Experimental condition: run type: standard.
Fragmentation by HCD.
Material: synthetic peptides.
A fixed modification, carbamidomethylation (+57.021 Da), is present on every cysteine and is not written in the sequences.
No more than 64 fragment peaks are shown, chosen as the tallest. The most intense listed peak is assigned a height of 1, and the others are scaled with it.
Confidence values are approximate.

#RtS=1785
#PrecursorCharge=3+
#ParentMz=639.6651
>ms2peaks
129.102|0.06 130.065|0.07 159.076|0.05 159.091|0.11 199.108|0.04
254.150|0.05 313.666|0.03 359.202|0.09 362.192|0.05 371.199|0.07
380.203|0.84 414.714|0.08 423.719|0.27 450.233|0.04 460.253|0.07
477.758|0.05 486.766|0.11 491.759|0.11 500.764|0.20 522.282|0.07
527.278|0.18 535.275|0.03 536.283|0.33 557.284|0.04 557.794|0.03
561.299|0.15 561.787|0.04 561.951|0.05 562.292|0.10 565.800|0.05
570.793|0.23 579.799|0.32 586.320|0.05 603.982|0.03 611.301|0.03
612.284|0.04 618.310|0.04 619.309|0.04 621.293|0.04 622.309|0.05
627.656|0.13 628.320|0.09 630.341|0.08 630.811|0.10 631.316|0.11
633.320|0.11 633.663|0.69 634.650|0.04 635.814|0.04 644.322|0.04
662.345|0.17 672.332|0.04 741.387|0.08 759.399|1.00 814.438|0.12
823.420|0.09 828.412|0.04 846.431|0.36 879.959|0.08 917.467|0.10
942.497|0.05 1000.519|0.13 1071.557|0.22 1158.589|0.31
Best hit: ASLTRTPSWASPTTTPSR, confident, 99%
Molecular formula: C82H133N25O28 | Mass error: -0.9 ppm | Intensity explained: 78% | Precursor neutral mass: 1915.973 Da | Residues whose order the peaks leave open: A1-S2, T4-T6, P7-S8, P16-R18
Fragment matches:
y3+ 359.202
y4+ 460.253
y5+ 561.299
y6+ 662.345
y7+ 759.399
y7++ 380.203
y8+ 846.431
y8++ 423.719
y9+ 917.467
y12++ 644.322
y15++ 823.420
y16++ 879.959
b2+ 159.076
b8+ 814.438
b9+ 1000.519
b9++ 500.764
b10+ 1071.557
b10++ 536.283
b11+ 1158.589
b11++ 579.799
b12++ 628.320
y7-H2O+ 741.387
y7-H2O++ 371.199
y8-H2O++ 414.714
y9-H2O++ 450.233
b3-H2O+ 254.150
b9-H2O++ 491.759
b10-H2O++ 527.278
b11-H2O++ 570.793
prec-H2O+++ 633.663
int. TP 199.108
immonium W 159.091